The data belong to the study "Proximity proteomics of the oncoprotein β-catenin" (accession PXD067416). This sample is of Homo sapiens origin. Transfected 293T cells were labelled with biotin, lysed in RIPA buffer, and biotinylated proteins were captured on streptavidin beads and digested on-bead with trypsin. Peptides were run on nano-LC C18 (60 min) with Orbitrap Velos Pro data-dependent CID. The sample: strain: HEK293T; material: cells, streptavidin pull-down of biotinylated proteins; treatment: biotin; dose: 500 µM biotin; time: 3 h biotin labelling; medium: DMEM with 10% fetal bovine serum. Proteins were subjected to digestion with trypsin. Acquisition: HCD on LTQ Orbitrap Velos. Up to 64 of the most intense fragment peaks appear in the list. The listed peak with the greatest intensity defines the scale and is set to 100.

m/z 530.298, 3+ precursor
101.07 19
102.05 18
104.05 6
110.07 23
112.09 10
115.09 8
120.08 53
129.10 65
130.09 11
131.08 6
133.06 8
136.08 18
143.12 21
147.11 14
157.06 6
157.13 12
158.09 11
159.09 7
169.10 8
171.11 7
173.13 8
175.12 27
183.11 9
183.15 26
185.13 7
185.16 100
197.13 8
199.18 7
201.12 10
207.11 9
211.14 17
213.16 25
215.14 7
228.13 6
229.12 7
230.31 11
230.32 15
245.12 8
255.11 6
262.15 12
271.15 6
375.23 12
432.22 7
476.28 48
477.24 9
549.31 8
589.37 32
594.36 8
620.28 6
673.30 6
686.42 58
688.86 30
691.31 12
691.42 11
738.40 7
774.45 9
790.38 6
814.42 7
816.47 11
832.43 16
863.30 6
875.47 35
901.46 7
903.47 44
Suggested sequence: LVGGRDFSAPLTISR
Reliability: secure
Modified residues: none | Calculated monoisotopic mass: 1587.8733 Da | Matched intensity: 60% | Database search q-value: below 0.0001 | Stretches of unproven order: G3-S8
Annotation:
* 112.09 = imm(R-NH3)
* 120.08 = imm(F)
* 158.09 = y1-NH3
* 169.10 = int. AP
* 173.13 = int. IS-CO
* 175.12 = y1
* 183.11 = int. IS-H2O
* 183.15 = int. PL-CO
* 185.16 = a2
* 197.13 = int. LT-H2O
* 201.12 = int. IS
* 211.14 = int. PL
* 213.16 = b2
* 215.14 = int. LT
* 245.12 = y2-NH3
* 262.15 = y2
* 271.15 = int. GGR
* 375.23 = y3
* 476.28 = y4
* 589.37 = y5
* 686.42 = y6
* 688.86 = y13^2+
* 738.40 = y14^2+
* 814.42 = b8-H2O
* 832.43 = b8
* 875.47 = a9
* 903.47 = b9